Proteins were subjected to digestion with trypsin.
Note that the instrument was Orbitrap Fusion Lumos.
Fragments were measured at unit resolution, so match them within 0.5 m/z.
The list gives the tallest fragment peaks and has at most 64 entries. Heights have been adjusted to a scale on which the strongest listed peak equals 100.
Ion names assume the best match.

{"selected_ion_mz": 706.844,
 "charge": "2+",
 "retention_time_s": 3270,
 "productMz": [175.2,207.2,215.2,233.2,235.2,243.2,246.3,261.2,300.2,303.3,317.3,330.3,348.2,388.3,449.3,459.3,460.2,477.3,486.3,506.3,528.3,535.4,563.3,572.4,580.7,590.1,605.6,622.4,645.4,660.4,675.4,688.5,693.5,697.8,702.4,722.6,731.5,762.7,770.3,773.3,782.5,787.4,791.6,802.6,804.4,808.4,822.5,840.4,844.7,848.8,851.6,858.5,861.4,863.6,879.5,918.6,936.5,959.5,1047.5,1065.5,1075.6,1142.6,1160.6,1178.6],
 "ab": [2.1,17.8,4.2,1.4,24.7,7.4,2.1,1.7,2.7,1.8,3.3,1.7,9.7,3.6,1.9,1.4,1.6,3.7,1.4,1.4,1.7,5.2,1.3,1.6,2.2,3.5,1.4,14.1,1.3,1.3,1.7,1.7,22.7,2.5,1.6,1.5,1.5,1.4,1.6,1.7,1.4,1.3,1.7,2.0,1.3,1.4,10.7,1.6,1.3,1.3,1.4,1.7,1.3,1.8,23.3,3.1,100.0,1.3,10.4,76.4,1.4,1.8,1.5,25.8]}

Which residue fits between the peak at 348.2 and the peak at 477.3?
The gap amounts to 129.1; the matching residue is glutamate (E) at residue mass 129.0.

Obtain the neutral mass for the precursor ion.
The value is 1411.673 Da, the product of (m/z − 1.00728) and 2.

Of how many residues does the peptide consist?
It has 14 residues.

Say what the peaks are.
175.2 y1 +R; 246.3 y2 +A; 317.3 y3 +A; 388.3 y4 +A; 535.4 y5 +F; 622.4 y6 +S; 693.5 y7 +A; 822.5 y8 +E; 879.5 y9 +G; 936.5 y10 +G; 1065.5 y11 +E; 1178.6 y12 +L; 590.1 y12^2; 235.2 b2 +SF; 348.2 b3 +L; 477.3 b4 +E; 300.2 y3-NH3; 918.6 y10-H2O; 1047.5 y11-H2O; 207.2 a2; 697.8 precursor-H2O^2

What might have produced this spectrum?
  SFLEGGEASFAAAR	99%

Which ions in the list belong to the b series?
b2, b3 and b4.